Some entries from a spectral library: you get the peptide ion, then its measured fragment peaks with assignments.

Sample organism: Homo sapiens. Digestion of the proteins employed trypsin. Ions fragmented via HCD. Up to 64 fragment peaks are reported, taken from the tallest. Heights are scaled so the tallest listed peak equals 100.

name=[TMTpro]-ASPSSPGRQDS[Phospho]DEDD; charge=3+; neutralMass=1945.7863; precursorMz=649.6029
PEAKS
158.092 7 / 167.081 20 "internal-SP-H2O" / 175.119 29 / 185.055 7 / 185.092 7 "internal-SP" / 189.050 14
213.050 7 / 214.034 12 / 227.842 24 / 230.170 8 / 231.061 11 "y2-H2O" / 249.071 39 "y2"
254.113 6 / 266.674 7 / 272.171 35 / 305.213 10 "intact tag" / 311.182 9 "internal-PGR" / 348.256 9 "a1"
369.662 21 / 376.251 48 "b1" / 435.287 9 "a2" / 445.272 22 "b2-H2O" / 462.280 7 / 463.282 100 "b2"
491.696 19 / 495.266 51 / 513.278 8 / 522.792 9 "b8^2" / 549.209 7 / 552.268 10
554.266 10 "internal-PGRQD" / 558.214 11 "y10-H3PO4^2" / 591.829 12 / 600.344 76 / 600.781 16 / 601.282 24
605.324 25 / 609.349 9 / 619.372 10 "a4" / 629.357 41 "b4-H2O" / 641.263 13 / 644.332 11 "b10^2"
647.367 29 "b4" / 706.294 13 / 706.404 11 "a5" / 707.297 27 / 716.389 11 "b5-H2O" / 718.345 7
721.288 7 / 734.398 27 "b5" / 736.357 38 "b12-H3PO4^2" / 738.314 30 / 785.345 7 "b12^2" / 786.880 11
800.878 21 "b13-H3PO4^2" / 849.872 7 "b13^2" / 858.392 17 "b14-H3PO4^2" / 867.359 8 / 885.332 7 / 930.395 7
982.384 20 / 1018.368 6 "y9-H3PO4" / 1097.409 14 / 1115.420 26 "y10-H3PO4"
//
How sure: firm, 99%

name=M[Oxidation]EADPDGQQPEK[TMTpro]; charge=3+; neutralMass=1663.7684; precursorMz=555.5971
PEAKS
136.062 26 / 149.146 15 / 150.143 24 / 150.149 34 / 151.146 41 / 158.092 11
167.081 10 / 175.119 38 / 181.097 6 / 185.092 14 / 186.087 13 / 195.076 9
199.107 15 / 209.092 8 / 213.087 23 "b2-CH4SO" / 227.102 8 / 227.839 13 / 230.170 7
240.098 8 / 249.090 12 "a2" / 259.074 7 "b2-H2O" / 269.124 15 / 270.108 7 "internal-PDG" / 277.085 21 "b2"
284.124 6 "b3-CH4SO" / 287.135 12 / 297.119 6 / 305.213 9 "intact tag" / 338.118 6 / 339.211 26 "y3^2"
348.122 16 "b3" / 368.720 12 / 380.156 7 / 388.287 9 / 394.235 6 "y4-H2O^2" / 398.166 11 "internal-PDGQ"
399.150 14 "b4-CH4SO" / 401.214 24 / 451.319 50 "y1" / 451.756 31 / 463.148 66 "b4" / 484.262 8
490.266 47 / 496.269 42 / 522.925 33 / 528.928 10 / 534.793 12 / 543.797 7
560.201 12 "b5" / 562.351 13 "y2-H2O" / 567.287 25 / 580.361 43 "y2" / 583.781 6 / 645.831 8
646.328 19 / 655.334 8 / 656.842 6 / 675.226 12 "b6" / 677.414 100 "y3" / 732.246 6 "b7"
733.360 10 / 751.369 6 / 788.448 7 "y4-NH3" / 860.308 9 "b8"
//
How sure: firm, 99%

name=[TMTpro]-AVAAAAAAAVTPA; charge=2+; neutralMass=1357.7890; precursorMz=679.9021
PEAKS
120.080 3 / 141.102 3 / 143.081 7 "internal-AA" / 143.117 2 "internal-VA-CO" / 167.081 2 / 169.097 4 "y2-H2O"
171.112 4 "internal-VA" / 175.118 1 / 181.097 2 "internal-TP-H2O" / 183.149 1 / 187.107 76 "y2" / 189.077 1
199.108 4 "internal-TP" / 201.123 9 "internal-VT" / 214.118 5 "internal-AAA" / 227.102 2 / 227.839 11 / 227.847 7
230.170 2 / 233.066 4 / 261.061 2 / 272.160 5 "internal-AVT" / 273.682 3 / 285.155 2 "internal-AAAA"
288.155 12 "y3" / 305.213 5 "intact tag" / 309.200 22 / 343.197 2 "internal-AAVT" / 344.218 2 / 344.719 72
348.256 3 "a1" / 376.250 14 "b1" / 379.736 2 / 380.237 100 / 388.287 2 / 415.254 2
415.756 77 / 434.255 3 / 447.324 3 "a2" / 451.274 29 / 451.318 6 / 475.318 16 "b2"
486.793 5 / 522.356 2 / 546.355 35 "b3" / 553.330 2 / 565.361 1 / 581.325 3
586.851 3 / 589.397 2 "a4" / 603.318 2 / 616.390 2 / 617.393 65 "b4" / 660.434 3 "a5"
688.429 58 "b5" / 690.445 1 / 695.440 2 / 759.466 34 "b6" / 802.508 1 "a7" / 830.503 26 "b7"
901.540 22 "b8" / 972.577 20 "b9" / 1071.645 7 "b10" / 1172.691 2 "b11"
//
How sure: firm, 99%

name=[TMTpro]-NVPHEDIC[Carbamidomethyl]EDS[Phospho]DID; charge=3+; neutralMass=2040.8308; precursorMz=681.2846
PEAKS
157.061 4 / 167.045 5 / 175.119 8 / 183.076 5 / 183.149 7 / 185.055 6
199.071 5 / 201.123 7 / 207.124 5 "internal-PH-CO" / 211.144 5 / 227.840 11 / 228.097 6
230.170 4 / 235.118 14 "internal-PH" / 241.081 4 / 245.076 4 "internal-ED" / 247.128 6 "y2" / 254.077 5
262.085 4 "internal-C[Carbamidomethyl]E-CO" / 263.105 4 / 272.087 4 / 290.080 7 "internal-C[Carbamidomethyl]E" / 298.103 6 / 300.082 12
305.213 8 "intact tag" / 316.114 7 / 339.129 4 / 362.724 7 / 364.161 4 "internal-PHE" / 365.108 5
376.722 17 "b4^2" / 382.135 6 "internal-HED" / 387.151 4 / 419.256 33 "b1" / 427.246 5 / 441.243 15 "b5^2"
451.319 17 / 479.187 16 "internal-PHED" / 490.329 15 "a2" / 498.756 100 "b6^2" / 518.324 68 "b2" / 541.300 19
551.248 6 / 555.298 37 "b7^2" / 563.811 4 / 589.154 7 / 589.809 14 / 621.316 10
635.313 25 "b8^2" / 654.831 4 / 699.834 14 "b9^2" / 752.436 8 "b4" / 757.346 9 "b10^2" / 791.857 6 "b11-H3PO4^2"
832.402 4 / 840.365 4 / 846.449 6 / 849.371 28 "b12-H3PO4^2" / 881.478 4 "b5" / 946.447 4
975.490 4 / 996.504 8 "b6" / 1109.589 4 "b7" / 1180.419 6
//
How sure: firm, 99%

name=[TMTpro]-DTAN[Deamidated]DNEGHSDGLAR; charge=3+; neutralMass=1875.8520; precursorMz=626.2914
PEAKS
158.092 13 "y1-NH3" / 167.092 13 "internal-GH-CO" / 171.113 4 "internal-GL" / 175.119 44 "y1" / 178.061 6 / 185.055 6 "internal-SD-H2O"
195.087 16 "internal-GH" / 203.066 6 "internal-SD" / 225.098 4 "internal-HS" / 227.845 8 / 229.129 16 "y2-NH3" / 230.170 5
231.061 10 "internal-N[Deamidated]D" / 244.092 6 "internal-NE" / 246.155 8 "y2" / 260.087 8 "internal-SDG" / 345.104 6 "internal-N[Deamidated]DN" / 369.187 7 "y7-H2O^2"
378.193 20 "y7^2" / 389.185 6 / 397.146 4 "internal-GHSD" / 397.698 7 "y8-H2O^2" / 406.703 11 "y8^2" / 416.261 84 "y4"
420.240 29 "b1" / 462.219 6 "y9-H2O^2" / 493.293 7 "a2" / 503.277 7 "b2-H2O" / 514.260 4 "y5-NH3" / 521.288 35 "b2"
528.245 11 "y10^2" / 531.287 27 "y5" / 564.330 10 "a3" / 574.315 4 "b3-H2O" / 585.759 8 "y11^2" / 592.325 42 "b3"
600.309 6 "y6-H2O" / 607.274 4 / 614.613 4 / 616.278 7 / 618.319 100 "y6" / 620.287 18 "precursor-H2O^3"
630.275 7 "b9^2" / 643.272 10 "y12^2" / 707.351 21 "b4" / 731.304 6 "b11^2" / 737.366 5 "y7-H2O" / 755.377 28 "y7"
759.814 8 "b12^2" / 812.398 59 "y8" / 822.378 46 "b5" / 858.864 5 / 861.374 4 / 923.431 9 "y9-H2O"
936.420 18 "b6" / 941.441 12 "y9" / 1037.471 6 "y10-H2O" / 1055.483 14 "y10" / 1065.463 12 "b7" / 1122.484 22 "b8"
1170.511 8 "y11" / 1285.537 16 "y12" / 1356.573 7 "y13" / 1457.623 5 "y14"
//
How sure: firm, 99%